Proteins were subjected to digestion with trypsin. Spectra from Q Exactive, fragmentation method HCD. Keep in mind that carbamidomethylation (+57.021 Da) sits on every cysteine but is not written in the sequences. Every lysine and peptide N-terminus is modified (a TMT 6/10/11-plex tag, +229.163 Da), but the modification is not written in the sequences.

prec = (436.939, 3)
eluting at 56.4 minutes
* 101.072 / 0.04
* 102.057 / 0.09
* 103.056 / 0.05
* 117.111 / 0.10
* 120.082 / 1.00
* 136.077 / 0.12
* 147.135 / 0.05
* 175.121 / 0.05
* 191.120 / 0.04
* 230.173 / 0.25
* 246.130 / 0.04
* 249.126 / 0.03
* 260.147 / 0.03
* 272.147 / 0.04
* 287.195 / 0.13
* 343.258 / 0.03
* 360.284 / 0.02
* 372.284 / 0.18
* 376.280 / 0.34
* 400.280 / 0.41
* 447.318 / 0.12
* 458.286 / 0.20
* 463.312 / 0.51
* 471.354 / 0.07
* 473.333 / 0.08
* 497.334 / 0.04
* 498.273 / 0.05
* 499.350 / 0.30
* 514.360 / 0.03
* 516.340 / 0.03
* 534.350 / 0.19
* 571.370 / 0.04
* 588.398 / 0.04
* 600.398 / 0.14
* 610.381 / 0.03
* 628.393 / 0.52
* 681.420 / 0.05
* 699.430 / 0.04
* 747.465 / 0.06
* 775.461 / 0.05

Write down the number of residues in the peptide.
8 residues long.

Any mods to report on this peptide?
No modifications to list.

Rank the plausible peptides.
IDLGFGTK - high; else GIVEFASK - very low

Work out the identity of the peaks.
immonium F at 120.082, tag ion at 230.173, b(1)+ at 343.258, y(1)+ at 376.280, b(2)+ at 458.286, y(3)-H2O+ at 516.340, y(3)+ at 534.350, b(3)+ at 571.370, a(4)+ at 600.398, b(4)-H2O+ at 610.381, b(4)+ at 628.393, y(4)+ at 681.420, a(5)+ at 747.465, b(5)+ at 775.461

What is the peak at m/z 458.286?
m/z 458.286 is b(2)+: the first 2 residues (ID), charge 1+.

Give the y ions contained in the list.
y1, y3 and y4.

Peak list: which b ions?
b1, b2, b3, b4 and b5.

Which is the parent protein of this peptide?
Protein CIP2A (Cip2a, Q8BWY9, Mus musculus), residues 459 to 466.